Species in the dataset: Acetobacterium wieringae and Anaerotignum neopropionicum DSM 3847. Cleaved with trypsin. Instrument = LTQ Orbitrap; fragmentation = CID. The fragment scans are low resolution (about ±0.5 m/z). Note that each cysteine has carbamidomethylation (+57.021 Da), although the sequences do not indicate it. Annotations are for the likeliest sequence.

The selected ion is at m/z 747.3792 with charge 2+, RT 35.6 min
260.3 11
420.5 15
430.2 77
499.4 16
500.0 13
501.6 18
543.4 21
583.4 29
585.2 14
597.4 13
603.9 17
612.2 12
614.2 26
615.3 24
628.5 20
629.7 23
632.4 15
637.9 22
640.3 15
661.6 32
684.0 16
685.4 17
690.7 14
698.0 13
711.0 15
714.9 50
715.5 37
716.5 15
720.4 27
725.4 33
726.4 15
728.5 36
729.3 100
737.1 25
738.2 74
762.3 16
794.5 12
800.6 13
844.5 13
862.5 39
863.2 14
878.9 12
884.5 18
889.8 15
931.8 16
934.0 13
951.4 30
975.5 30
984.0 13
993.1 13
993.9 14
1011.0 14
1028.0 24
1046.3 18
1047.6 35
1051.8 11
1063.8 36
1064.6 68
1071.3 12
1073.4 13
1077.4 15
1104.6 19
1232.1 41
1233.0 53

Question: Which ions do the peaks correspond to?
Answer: 430.2 is y4, 543.4 is y5 +L, 715.5 is y7 +GD, 862.5 is y8 +F, 975.5 is y9 +L, 1104.6 is y10 +E, 632.4 is b6, 951.4 is b9 +FGD, 1064.6 is b10 +L, 844.5 is y8-H2O, 614.2 is b6-H2O, 762.3 is b7-NH3, 738.2 is precursor-H2O++, 716.5 is y7 13C

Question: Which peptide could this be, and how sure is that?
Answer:
#1 NSSTELFGDLPSVK - 99%

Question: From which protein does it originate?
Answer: MFS transporter (LNN31_01300, A0ABY6HHV9, Acetobacterium wieringae), residues 319 to 332; number of other genes with the same peptide: 1.

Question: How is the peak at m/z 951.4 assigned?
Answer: The peak at m/z 951.4 is the ion b9, which here means the first 9 residues (NSSTELFGD), charge 1+.

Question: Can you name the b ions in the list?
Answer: b6, b9 and b10.

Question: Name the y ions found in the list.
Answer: y4, y5, y7, y8, y9 and y10.